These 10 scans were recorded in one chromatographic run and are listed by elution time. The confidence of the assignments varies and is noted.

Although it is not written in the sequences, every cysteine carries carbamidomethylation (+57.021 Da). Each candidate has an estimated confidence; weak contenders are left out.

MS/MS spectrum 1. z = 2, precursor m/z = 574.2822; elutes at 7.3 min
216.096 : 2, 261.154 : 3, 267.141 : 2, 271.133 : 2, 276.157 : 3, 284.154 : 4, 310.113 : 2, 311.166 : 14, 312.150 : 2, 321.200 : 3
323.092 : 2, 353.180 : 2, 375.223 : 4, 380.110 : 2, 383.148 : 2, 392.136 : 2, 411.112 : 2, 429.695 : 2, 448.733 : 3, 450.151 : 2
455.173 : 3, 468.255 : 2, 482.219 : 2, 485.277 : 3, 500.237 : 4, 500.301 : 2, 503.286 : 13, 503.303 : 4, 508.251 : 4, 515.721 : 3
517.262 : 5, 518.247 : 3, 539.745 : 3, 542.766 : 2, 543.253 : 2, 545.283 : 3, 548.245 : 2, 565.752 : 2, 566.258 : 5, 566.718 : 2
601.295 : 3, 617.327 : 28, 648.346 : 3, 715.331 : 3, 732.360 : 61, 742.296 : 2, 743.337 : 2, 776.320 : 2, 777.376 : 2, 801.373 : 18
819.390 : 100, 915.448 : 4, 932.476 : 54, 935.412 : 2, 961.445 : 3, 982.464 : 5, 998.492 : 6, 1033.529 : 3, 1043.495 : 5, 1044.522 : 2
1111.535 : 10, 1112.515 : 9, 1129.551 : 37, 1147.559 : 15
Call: NTLSENGGVTR
Conf.: 55%
Fragment assignments: 216.096 b2; 311.166 b3-H2O; 312.150 b3-NH3; 508.251 y10-H2O++; 517.262 y10++; 715.331 y7-NH3; 732.360 y7; 801.373 y8-H2O; 819.390 y8; 915.448 y9-NH3; 932.476 y9; 1033.529 y10; 1147.559 prec

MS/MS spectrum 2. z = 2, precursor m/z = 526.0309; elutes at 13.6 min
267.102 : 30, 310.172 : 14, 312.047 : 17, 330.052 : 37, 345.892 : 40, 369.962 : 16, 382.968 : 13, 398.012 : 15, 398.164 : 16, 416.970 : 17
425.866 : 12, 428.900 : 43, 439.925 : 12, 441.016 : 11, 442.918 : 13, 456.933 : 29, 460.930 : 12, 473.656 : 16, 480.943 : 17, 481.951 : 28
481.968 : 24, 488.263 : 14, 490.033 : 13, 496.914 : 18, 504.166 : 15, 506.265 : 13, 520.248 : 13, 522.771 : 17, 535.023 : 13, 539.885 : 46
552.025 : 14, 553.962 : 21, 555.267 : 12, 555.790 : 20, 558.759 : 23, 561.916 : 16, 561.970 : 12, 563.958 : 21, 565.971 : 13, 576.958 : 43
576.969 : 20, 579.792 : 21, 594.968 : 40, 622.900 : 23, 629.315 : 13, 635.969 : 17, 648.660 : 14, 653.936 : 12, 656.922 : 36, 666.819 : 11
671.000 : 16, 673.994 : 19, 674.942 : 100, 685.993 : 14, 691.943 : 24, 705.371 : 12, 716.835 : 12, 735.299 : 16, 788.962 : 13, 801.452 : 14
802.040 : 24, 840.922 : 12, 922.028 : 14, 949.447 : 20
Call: unassigned

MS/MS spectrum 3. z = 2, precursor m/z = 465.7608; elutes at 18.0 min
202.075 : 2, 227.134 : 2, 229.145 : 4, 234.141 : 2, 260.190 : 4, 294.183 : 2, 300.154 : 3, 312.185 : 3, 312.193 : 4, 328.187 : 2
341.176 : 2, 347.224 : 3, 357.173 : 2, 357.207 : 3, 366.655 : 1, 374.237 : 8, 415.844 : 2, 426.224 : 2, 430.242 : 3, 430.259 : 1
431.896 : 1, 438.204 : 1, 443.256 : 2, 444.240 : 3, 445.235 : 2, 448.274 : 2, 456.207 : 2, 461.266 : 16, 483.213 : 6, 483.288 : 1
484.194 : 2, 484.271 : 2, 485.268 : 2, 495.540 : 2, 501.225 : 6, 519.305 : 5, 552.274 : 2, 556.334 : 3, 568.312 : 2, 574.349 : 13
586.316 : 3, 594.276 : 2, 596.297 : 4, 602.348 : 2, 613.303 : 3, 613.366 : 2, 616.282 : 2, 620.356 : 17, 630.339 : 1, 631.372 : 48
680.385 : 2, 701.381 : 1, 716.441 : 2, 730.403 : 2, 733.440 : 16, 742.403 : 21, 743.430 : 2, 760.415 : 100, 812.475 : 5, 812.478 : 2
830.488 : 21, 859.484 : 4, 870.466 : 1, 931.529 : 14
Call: AVEGLSNLK
Conf.: 95%
Mods: none | Elemental formula: C40H71N11O14 | Explained intensity: 58%
Fragment assignments: 260.190 y2; 300.154 b3; 357.173 b4; 357.207 y3-NH3; 374.237 y3; 430.242 y8++; 443.256 y4-H2O; 444.240 y4-NH3; 461.266 y4; 556.334 y5-H2O; 574.349 y5; 613.366 y6-H2O; 631.372 y6; 742.403 y7-H2O; 760.415 y7; 859.484 y8
Probably mixed in: TPLTATLSK [z=2] - 234.141 y2; 347.224 y3; 448.274 y4; 484.271 b5; 519.305 y5; 620.356 y6; 733.440 y7; 830.488 y8

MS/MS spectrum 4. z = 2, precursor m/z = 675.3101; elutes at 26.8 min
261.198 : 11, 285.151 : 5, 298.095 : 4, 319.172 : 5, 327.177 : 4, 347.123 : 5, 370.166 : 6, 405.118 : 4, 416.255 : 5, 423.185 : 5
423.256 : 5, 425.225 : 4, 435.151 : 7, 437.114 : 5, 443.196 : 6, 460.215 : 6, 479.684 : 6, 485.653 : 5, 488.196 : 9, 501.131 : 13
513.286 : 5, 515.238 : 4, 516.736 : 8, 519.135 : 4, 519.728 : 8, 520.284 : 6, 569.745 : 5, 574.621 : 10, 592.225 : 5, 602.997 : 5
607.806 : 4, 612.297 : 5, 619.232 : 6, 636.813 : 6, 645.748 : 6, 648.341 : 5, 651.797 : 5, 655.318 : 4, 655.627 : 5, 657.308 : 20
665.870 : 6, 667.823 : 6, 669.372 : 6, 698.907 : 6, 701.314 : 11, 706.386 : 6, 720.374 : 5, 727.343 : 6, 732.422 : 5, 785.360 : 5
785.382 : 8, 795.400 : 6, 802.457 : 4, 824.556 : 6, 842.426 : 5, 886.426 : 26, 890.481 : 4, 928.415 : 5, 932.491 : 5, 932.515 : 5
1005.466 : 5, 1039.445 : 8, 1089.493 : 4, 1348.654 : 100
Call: no confident match

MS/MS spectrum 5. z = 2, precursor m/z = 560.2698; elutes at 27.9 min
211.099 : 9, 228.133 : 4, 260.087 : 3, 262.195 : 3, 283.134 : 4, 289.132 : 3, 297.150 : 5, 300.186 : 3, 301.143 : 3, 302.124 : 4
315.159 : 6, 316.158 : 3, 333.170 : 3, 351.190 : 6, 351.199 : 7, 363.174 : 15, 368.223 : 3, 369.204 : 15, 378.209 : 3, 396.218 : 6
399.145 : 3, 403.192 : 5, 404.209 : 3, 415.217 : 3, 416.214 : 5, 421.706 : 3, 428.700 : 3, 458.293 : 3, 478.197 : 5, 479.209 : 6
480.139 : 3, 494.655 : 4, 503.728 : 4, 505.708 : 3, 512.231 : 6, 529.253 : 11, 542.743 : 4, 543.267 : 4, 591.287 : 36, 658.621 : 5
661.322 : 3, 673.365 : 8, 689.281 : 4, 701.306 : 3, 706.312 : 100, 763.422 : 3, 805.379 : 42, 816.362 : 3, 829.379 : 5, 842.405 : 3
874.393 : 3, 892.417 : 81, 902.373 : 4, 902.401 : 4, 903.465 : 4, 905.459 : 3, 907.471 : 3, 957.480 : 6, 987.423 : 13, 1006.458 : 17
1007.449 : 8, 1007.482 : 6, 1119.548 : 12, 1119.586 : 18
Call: unidentified

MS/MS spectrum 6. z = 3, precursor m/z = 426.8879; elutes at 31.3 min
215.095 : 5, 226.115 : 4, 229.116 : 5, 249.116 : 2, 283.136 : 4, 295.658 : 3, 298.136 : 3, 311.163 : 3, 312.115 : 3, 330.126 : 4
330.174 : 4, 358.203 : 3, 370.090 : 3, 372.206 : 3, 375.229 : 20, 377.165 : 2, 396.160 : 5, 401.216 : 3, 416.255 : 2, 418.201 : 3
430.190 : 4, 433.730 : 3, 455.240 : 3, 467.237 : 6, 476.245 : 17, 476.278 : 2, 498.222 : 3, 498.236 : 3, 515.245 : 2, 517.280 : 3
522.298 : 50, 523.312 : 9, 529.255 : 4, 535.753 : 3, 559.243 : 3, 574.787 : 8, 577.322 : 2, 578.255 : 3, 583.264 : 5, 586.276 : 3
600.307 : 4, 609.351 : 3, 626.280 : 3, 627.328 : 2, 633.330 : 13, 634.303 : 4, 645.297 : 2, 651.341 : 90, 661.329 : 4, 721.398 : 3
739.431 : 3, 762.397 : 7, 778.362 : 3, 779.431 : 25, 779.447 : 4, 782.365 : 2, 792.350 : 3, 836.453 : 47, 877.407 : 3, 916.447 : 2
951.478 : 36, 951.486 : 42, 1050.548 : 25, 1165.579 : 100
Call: unassigned

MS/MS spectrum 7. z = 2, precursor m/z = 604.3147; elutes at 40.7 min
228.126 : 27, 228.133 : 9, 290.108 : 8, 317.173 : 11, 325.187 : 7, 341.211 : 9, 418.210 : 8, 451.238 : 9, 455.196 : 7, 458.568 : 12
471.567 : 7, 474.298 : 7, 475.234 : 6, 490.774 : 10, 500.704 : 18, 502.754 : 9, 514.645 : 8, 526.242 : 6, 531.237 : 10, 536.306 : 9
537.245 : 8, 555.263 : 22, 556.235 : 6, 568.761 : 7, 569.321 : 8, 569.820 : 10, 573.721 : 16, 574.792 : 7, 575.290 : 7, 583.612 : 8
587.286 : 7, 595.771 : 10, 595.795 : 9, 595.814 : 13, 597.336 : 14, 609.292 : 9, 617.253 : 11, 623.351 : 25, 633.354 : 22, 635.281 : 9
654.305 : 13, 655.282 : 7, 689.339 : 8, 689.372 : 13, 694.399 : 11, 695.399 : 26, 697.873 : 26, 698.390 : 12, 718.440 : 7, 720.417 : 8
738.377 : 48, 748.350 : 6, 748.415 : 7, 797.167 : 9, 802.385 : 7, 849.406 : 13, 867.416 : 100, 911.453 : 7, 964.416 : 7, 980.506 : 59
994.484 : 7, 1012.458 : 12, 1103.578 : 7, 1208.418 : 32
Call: NLIEDSVVYR
Conf.: 85%
Mods: none | Elemental formula: C53H86N14O18 | Explained intensity: 33%
Fragment assignments: 228.133 b2; 595.814 prec-NH3++; 623.351 y5; 654.305 b6-H2O; 655.282 b6-NH3; 738.377 y6; 849.406 y7-H2O; 867.416 y7; 980.506 y8

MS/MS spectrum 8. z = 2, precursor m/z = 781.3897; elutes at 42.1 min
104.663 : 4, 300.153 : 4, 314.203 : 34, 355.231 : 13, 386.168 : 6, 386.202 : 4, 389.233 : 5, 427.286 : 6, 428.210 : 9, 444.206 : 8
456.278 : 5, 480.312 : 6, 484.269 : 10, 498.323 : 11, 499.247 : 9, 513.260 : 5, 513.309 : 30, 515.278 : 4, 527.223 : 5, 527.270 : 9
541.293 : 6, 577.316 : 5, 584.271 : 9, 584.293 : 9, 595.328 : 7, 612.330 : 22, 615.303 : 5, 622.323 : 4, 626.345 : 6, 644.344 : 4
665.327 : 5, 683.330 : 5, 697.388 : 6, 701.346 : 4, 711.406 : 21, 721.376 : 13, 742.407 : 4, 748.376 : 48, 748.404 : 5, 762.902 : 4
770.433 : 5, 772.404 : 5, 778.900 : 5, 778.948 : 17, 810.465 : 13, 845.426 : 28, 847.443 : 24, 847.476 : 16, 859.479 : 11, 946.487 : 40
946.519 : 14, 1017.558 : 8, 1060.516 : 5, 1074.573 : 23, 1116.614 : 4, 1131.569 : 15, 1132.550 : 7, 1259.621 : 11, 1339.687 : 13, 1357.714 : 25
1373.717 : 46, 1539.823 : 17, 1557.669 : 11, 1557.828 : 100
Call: not identified

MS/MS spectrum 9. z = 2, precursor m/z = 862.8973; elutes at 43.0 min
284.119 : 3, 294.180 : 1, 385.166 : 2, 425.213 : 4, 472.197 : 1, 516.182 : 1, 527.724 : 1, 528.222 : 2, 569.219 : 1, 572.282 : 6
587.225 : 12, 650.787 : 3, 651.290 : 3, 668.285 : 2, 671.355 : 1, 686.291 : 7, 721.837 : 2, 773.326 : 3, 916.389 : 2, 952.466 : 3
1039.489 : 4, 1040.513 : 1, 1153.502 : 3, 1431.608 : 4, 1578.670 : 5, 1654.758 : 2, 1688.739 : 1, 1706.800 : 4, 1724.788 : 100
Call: no reliable match

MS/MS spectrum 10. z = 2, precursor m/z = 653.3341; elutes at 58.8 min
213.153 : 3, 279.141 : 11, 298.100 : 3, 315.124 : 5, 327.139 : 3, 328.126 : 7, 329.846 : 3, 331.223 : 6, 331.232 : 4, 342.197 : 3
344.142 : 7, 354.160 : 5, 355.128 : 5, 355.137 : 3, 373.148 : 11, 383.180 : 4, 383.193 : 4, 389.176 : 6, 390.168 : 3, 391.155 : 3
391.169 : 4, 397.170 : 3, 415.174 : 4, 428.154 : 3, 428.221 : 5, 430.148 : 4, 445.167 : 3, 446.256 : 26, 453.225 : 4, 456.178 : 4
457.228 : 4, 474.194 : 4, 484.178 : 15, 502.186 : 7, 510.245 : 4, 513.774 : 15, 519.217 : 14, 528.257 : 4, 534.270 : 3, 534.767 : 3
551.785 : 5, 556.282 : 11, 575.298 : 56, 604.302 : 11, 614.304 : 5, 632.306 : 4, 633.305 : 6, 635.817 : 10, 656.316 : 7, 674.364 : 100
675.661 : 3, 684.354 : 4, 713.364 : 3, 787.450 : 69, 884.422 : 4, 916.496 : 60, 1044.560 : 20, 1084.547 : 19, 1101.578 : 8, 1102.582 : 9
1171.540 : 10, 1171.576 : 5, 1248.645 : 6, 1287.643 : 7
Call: GFGQEVVEELAK
Conf.: 90%
Mods: none | Elemental formula: C58H92N14O20 | Explained intensity: 36%
Fragment assignments: 331.232 y3; 373.148 b4-NH3; 457.228 int EVVE; 502.186 b5-NH3; 513.774 y9-H2O++; 519.217 b5; 787.450 y7; 916.496 y8; 1044.560 y9; 1084.547 y10-NH3; 1101.578 y10; 1102.582 y10 isotope; 1248.645 y11

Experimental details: The peptides come from proteins digested with trypsin.